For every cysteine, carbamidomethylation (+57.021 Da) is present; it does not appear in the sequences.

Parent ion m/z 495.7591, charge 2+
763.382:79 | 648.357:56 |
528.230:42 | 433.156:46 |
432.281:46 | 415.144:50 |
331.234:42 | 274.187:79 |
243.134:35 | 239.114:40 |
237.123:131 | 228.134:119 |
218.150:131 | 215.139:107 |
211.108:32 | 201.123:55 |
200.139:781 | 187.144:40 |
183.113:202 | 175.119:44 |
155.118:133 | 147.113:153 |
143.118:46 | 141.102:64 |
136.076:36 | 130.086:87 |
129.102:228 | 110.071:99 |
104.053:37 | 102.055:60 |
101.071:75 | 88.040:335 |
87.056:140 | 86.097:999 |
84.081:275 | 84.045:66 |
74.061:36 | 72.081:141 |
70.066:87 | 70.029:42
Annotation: 147.113 y1 +K | 218.150 y2 +A | 331.234 y3 +I | 432.281 y4 +T | 648.357 y6 +SE | 763.382 y7 +D | 228.134 b2 +NL | 129.102 y1-H2O | 130.086 y1-NH3 | 201.123 y2-NH3 | 211.108 b2-NH3 | 87.056 a1 | 200.139 a2 | 187.144 internal-TI-CO | 215.139 internal-TI | 433.156 internal-DSET | 74.061 Imm-T | 84.045 Imm-E-H2O | 84.081 Imm-K-NH3 | 86.097 Imm-L/I | 88.040 Imm-D | 102.055 Imm-E
Candidates, best first:
* NLDSETIAK, probability 99%
Calculated mass: 989.5029 Da | Protein: Isocitrate lyase (aceA, B6EK68) | Position in protein: 331-339 | Taxon: Aliivibrio salmonicida | Stretches of unproven order: N1-L2, S4-E5

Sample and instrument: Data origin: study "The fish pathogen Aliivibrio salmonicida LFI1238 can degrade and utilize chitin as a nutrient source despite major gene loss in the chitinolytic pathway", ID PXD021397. The sample material stems from Aliivibrio salmonicida LFI1238. Proteins were subjected to digestion with trypsin. Run on Q Exactive, fragmented with HCD.